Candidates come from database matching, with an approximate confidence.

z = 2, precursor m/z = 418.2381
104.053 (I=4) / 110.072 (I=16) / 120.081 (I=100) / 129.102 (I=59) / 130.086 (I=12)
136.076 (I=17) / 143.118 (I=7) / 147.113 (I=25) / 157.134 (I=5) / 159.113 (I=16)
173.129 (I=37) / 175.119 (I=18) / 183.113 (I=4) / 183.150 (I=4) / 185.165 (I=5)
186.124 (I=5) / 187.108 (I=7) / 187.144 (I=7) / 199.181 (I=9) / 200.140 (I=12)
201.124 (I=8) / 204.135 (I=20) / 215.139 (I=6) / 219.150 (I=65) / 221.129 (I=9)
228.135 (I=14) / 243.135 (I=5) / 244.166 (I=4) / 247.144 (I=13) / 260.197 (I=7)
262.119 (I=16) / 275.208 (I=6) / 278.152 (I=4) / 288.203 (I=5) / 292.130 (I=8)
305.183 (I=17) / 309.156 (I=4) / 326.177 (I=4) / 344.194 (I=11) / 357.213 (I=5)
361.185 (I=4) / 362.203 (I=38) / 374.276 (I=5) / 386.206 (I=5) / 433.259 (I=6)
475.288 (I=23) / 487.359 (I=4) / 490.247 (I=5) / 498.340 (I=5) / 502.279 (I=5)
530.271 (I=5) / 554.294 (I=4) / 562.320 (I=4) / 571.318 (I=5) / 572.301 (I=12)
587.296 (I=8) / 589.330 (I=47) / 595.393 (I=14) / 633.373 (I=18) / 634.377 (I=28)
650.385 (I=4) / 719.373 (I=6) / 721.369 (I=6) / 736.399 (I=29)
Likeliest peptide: VFNLGTGK (confident, 99%)
Mods: none
Formula: C38H62N10O11
Theoretical neutral mass: 834.4600 Da
Precursor error: +2.0 ppm
Share of listed intensity explained: 61%
Backbone bonds with an ion: 7 of 7
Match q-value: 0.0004
Observed mass: 834.462 Da
Stretches of unproven order: none
Identified fragments: imm F at 120.081, a2 at 219.150, y1-H2O at 129.102, y6 at 589.330, y4 at 362.203, y7 at 736.399, y1 at 147.113, y5 at 475.288, y2 at 204.135, y3 at 305.183, internal-FN at 262.119, internal-NL at 228.135, b2 at 247.144, y6-NH3 at 572.301, y1-NH3 at 130.086, internal-NL-CO at 200.140, y4-H2O at 344.194, y2-NH3 at 187.108, y7-NH3 at 719.373, y2-H2O at 186.124, y6-H2O at 571.318, internal-NLGT at 386.206, b3 at 361.185

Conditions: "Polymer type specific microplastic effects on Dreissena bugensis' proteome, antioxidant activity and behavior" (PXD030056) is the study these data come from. Sample species: Dreissena rostriformis bugensis. Recorded for this sample: material: digestive gland. Cleavage enzyme: trypsin. Note that the instrument was Q Exactive HF-X.